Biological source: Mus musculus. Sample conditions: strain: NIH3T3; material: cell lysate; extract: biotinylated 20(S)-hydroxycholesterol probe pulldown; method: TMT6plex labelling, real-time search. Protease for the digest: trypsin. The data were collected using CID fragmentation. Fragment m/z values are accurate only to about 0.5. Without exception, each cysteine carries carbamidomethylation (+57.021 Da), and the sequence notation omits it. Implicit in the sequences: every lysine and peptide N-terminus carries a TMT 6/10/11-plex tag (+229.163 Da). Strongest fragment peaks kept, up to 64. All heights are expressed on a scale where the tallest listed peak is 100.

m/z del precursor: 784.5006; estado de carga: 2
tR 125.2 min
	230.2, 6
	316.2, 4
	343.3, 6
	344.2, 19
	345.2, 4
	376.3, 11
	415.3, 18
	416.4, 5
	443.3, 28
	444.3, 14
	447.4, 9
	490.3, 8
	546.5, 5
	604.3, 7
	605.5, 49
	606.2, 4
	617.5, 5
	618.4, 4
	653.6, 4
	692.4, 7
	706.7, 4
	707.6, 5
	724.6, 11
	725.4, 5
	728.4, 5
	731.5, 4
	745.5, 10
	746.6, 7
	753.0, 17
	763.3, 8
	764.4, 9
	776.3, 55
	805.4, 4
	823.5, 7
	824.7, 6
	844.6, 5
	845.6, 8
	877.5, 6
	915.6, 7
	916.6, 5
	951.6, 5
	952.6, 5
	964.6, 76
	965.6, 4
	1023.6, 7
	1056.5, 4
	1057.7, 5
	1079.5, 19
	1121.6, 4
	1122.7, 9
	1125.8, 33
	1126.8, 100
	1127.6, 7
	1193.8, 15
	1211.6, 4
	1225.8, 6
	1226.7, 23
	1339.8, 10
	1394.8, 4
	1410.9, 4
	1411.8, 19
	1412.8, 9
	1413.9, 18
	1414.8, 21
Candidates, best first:
* NVPIAVQAVAK: 0.99
Formula: C66[13C]8H128N16[15N]2O18
Share of listed intensity explained: 24%
Bond coverage: 9 of 10
Taxon: Mus musculus
Assignments: 316.2 [a1+], 344.2 [b1+], 376.3 [y1+], 415.3 [a2+], 443.3 [b2+], 447.4 [y2+], 546.5 [y3+], 617.5 [y4+], 653.6 [b4+], 724.6 [b5+], 725.4 [b5+ iso1], 728.4 [y5-NH3+], 745.5 [y5+], 805.4 [b6-H2O+], 823.5 [b6+], 844.6 [y6+], 915.6 [y7+], 951.6 [b7+], 1121.6 [b9+], 1125.8 [y9+]